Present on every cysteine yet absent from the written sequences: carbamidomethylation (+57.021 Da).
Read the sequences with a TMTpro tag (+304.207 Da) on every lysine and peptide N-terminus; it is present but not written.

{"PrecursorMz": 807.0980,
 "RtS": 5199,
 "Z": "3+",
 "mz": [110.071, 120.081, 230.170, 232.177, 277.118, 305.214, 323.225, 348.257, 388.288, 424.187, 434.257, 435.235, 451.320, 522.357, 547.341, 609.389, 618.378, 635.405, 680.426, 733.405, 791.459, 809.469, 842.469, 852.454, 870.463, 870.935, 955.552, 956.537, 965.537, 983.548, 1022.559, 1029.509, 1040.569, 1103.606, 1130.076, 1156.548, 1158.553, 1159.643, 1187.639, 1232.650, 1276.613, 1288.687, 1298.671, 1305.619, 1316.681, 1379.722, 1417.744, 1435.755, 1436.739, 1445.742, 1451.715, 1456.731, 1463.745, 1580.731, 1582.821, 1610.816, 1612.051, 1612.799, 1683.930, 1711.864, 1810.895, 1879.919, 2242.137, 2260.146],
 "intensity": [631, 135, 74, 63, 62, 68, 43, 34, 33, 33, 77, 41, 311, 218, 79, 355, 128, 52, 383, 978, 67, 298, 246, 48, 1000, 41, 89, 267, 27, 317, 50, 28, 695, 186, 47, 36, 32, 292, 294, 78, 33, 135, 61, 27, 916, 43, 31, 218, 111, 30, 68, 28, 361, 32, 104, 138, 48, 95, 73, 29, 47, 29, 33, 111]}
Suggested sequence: Q[Deamidated]LADHLGFEFFEASAK (confidence 99%)
Modifications: deamidation on Q1 | Share of listed intensity explained: 89% | Stretches of unproven order: none
Fragment ions:
110.071: imm(H)
120.081: imm(F)
277.118: internal-FE
305.214: tag ion
424.187: internal-FEF
434.257: b1
451.320: y1
522.357: y2
547.341: b2
609.389: y3
618.378: b3
680.426: y4
733.405: b4
791.459: y5-H2O
809.469: y5
842.469: a5
852.454: b5-H2O
870.463: b5
955.552: a6
956.537: y6
965.537: b6-H2O
983.548: b6
1022.559: b7-H2O
1040.569: b7
1103.606: y7
1159.643: a8
1187.639: b8
1232.650: y8
1288.687: a9
1298.671: b9-H2O
1316.681: b9
1379.722: y9
1435.755: a10
1436.739: y10
1445.742: b10-H2O
1463.745: b10
1582.821: a11
1610.816: b11
1810.895: b13
1879.919: b14-H2O

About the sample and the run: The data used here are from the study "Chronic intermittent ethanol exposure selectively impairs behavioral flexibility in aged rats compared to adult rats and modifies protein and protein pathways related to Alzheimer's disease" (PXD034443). Sample organism: Rattus norvegicus. Enzyme: trypsin. Spectra were acquired on Q Exactive HF.